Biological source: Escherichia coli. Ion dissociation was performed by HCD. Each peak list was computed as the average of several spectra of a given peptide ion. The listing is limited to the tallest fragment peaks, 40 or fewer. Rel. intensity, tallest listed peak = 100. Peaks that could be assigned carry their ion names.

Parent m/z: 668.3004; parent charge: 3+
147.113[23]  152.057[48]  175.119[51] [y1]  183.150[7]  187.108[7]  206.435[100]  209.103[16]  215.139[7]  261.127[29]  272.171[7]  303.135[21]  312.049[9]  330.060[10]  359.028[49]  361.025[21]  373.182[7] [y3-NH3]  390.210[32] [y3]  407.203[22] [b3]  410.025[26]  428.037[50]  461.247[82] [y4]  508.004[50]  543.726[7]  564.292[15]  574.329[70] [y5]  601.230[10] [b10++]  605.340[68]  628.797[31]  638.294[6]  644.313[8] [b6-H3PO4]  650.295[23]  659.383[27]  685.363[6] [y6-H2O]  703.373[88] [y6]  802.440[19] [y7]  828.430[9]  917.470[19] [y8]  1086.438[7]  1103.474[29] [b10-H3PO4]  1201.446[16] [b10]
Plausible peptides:
1. YSRPS[Phospho]ATNEDVEIASQR - toss-up
2. YSRPSAT[Phospho]NEDVEIASQR - long shot
3. YS[Phospho]RPSATNEDVEIASQR - long shot